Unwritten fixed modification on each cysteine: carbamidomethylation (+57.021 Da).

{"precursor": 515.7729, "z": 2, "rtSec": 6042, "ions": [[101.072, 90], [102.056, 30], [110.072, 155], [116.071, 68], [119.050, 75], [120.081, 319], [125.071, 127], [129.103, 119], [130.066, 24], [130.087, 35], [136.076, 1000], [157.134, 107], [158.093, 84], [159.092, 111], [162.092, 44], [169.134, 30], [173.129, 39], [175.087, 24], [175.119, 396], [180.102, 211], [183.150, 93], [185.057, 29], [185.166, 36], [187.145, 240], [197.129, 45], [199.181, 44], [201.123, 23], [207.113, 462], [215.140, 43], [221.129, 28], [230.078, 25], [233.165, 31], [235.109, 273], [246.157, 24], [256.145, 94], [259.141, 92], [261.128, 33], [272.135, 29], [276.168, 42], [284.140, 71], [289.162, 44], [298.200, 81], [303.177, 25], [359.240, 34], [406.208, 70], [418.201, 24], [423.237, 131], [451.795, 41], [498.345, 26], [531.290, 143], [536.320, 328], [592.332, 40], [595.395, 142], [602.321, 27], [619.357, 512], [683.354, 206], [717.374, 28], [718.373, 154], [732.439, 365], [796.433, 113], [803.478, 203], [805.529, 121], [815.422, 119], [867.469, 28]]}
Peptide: YAIM[Oxidation]LFTR - 0.99
Modified residues: oxidation on M4
Monoisotopic mass: 1029.5317 Da
Precursor mass error: -0.5 ppm
From protein: GTPase IMAP family member 8 (GIMAP8, Q8ND71)
Position in protein: 559-566
Residues the ladder does not order: none
Interpreted peaks:
y1 175.119
y2 276.168
y3 423.237
y4 536.320
y5 683.354
y6 796.433
y7 867.469
b2 235.109
y1-NH3 158.093
y2-NH3 259.141
y3-NH3 406.208
y5-CH4SO 619.357
y6-CH4SO 732.439
y7-CH4SO 803.478
a2 207.113
internal-IM[Oxidation] 261.128
F immonium 120.081
Y immonium 136.076

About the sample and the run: Source organism: Homo sapiens. Experimental condition: strain: primary human umbilical vein endothelial cells (HUVEC); material: cells; extract: nuclear protein fraction; treatment: untreated control; method: Q Exactive, data-dependent label-free. Digestion was done with trypsin. Fragmented by HCD.